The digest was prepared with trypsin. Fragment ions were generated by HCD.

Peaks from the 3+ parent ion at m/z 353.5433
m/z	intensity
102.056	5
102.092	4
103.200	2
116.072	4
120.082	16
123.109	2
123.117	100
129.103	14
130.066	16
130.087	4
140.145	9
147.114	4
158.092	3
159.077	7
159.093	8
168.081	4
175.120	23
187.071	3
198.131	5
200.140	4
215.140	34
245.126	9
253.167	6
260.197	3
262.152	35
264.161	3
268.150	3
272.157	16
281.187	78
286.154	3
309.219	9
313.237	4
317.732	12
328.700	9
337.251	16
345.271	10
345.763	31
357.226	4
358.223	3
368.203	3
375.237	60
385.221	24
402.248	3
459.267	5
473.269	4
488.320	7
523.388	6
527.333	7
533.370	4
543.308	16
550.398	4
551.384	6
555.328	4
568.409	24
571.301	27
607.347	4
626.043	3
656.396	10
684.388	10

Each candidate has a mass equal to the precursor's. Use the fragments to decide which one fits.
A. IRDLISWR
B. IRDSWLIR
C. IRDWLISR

C - IRDWLISR. Matched b and y ions stand at 3 for A, 3 for B and 9 for C.

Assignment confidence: very high, 99%
Annotated peaks: 158.092 (y1-NH3+), 159.093 (imm. W), 175.120 (y1+), 245.126 (y2-NH3+), 253.167 (b2-NH3+), 262.152 (y2+), 286.154 (b4++), 328.700 (y5-H2O++), 357.226 (a3+), 375.237 (y3+), 385.221 (b3+), 473.269 (y7++), 488.320 (y4+), 543.308 (a4+), 571.301 (b4+), 656.396 (y5-H2O+), 684.388 (b5+)